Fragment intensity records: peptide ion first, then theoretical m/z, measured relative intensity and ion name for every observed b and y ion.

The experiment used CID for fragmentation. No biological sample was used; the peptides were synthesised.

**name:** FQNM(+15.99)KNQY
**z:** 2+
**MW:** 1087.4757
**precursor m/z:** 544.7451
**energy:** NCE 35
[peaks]
182.081[45] y1,
276.134[313] b2,
310.140[90] y2,
390.177[179] b3,
407.182[45] y6++,
424.183[45] y3,
454.208[1000] b7++,
471.211[75] y7++,
552.278[45] y4,
665.308[90] b5,
699.313[60] y5,
779.350[134] b6,
813.356[627] y6,
907.409[75] b7
//

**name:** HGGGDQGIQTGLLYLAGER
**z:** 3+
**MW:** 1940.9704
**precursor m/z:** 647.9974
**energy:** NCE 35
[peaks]
304.162[70] y2,
305.122[20] b7++,
361.183[520] y3,
411.229[20] y7++,
432.220[360] y4,
467.771[30] y8++,
476.218[70] b10++,
496.282[90] y9++,
504.728[20] b11++,
545.304[190] y5,
546.806[70] y10++,
552.216[140] b6,
561.270[280] b12++,
609.238[240] b7,
610.835[60] y11++,
617.812[510] b13++,
699.344[360] b14++,
708.367[440] y6,
722.322[60] b8,
755.886[590] b15++,
791.405[1000] b16++,
819.915[170] b17++,
821.452[230] y7,
850.380[30] b9,
884.437[120] b18++,
934.536[40] y8,
991.557[50] y9,
1008.449[20] b11,
1092.605[20] y10,
1121.533[40] b12,
1220.663[10] y11,
1234.617[10] b13
//

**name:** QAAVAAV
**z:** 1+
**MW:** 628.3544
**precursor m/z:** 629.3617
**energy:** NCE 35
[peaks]
200.103[40] b2,
260.160[30] y3,
271.140[100] b3,
359.229[50] y4,
370.208[310] b4,
430.266[60] y5,
441.246[460] b5,
501.303[30] y6,
512.283[1000] b6
//

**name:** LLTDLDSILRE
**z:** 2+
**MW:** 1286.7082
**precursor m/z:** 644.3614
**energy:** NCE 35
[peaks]
227.175[110] b2,
304.162[160] y2,
328.223[40] b3,
417.246[310] y3,
443.250[70] b4,
480.753[20] y8++,
530.330[90] y4,
531.277[140] y9++,
556.334[250] b5,
570.835[1000] b10++,
587.819[30] y10++,
617.362[270] y5,
671.361[100] b6,
732.389[380] y6,
758.393[50] b7,
845.473[130] y7,
871.477[110] b8,
960.500[140] y8,
984.561[120] b9,
1061.547[640] y9,
1140.662[80] b10,
1174.631[20] y10
//

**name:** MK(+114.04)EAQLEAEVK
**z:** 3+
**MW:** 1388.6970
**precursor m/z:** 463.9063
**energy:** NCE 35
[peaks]
147.113[60] y1,
246.181[120] y2,
287.636[110] b4++,
288.155[120] y5++,
344.697[360] y6++,
351.666[770] b5++,
374.186[70] b2,
375.224[70] y3,
408.727[820] y7++,
444.245[120] y8++,
446.261[810] y4,
472.729[270] b7++,
503.228[80] b3,
508.767[210] y9++,
572.769[200] b9++,
574.265[120] b4,
575.304[1000] y5,
622.303[90] b10++,
629.836[560] y10++,
688.388[710] y6,
702.324[430] b5,
815.408[90] b6,
816.446[40] y7
//

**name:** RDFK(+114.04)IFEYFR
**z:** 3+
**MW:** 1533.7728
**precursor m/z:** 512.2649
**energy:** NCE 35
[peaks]
175.119[30] y1,
243.129[10] y3++,
272.135[50] b2,
322.187[150] y2,
331.174[220] b4++,
381.184[410] y5++,
387.716[540] b5++,
419.204[150] b3,
437.727[100] y6++,
461.251[560] b6++,
485.251[650] y3,
525.772[140] b7++,
558.795[20] y7++,
607.304[70] b8++,
614.293[910] y4,
632.330[50] y8++,
661.342[270] b4,
680.838[40] b9++,
761.362[1000] y5,
774.426[310] b5,
874.446[130] y6,
921.494[20] b6
//

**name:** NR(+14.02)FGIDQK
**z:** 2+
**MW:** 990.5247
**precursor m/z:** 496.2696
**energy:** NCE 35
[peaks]
147.113[10] y1,
275.171[260] y2,
285.167[20] b2,
359.188[10] b6++,
390.198[20] y3,
489.257[10] b4,
602.341[70] b5,
707.372[30] y6,
717.368[1000] b6,
845.426[90] b7
//

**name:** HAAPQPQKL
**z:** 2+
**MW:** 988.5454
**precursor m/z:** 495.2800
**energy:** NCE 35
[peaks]
209.103[736] b2,
243.158[69] y4++,
253.130[28] b5++,
260.197[333] y2,
280.140[389] b3,
301.656[14] b6++,
355.713[97] y6++,
365.685[28] b7++,
377.193[28] b4,
388.255[42] y3,
426.751[14] y8++,
429.733[208] b8++,
485.308[958] y4,
505.252[917] b5,
602.305[42] b6,
613.367[14] y5,
710.420[639] y6,
730.363[1000] b7,
781.457[708] y7,
852.494[222] y8,
858.458[28] b8
//

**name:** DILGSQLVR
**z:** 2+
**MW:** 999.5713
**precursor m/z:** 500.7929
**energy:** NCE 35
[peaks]
175.119[120] y1,
229.118[540] b2,
274.187[240] y2,
342.202[350] b3,
387.271[850] y3,
399.224[110] b4,
443.279[10] y8++,
486.256[50] b5,
515.330[90] y4,
602.362[180] y5,
614.314[50] b6,
659.383[990] y6,
727.398[180] b7,
772.468[1000] y7,
826.467[240] b8
//

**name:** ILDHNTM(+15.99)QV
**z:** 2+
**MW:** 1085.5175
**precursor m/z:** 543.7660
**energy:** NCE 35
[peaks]
227.175[70] b2,
246.145[130] y2,
342.202[20] b3,
393.180[60] y3,
421.197[140] b7++,
430.682[10] y7++,
479.261[50] b4,
485.227[1000] b8++,
487.224[30] y8++,
494.228[100] y4,
593.304[50] b5,
608.271[20] y5,
694.352[110] b6,
745.330[20] y6,
841.387[510] b7,
860.357[110] y7,
969.446[70] b8
//

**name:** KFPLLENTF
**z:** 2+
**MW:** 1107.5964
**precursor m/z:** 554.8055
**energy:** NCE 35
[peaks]
166.086[155] y1,
243.657[12] b4++,
267.134[107] y2,
276.171[345] b2,
364.721[12] b6++,
373.223[24] b3,
381.177[179] y3,
421.742[12] b7++,
472.266[774] b8++,
486.307[298] b4,
510.219[595] y4,
599.392[1000] b5,
623.304[250] y5,
728.434[476] b6,
736.388[48] y6,
833.440[690] y7,
842.477[202] b7,
943.525[643] b8,
980.509[12] y8
//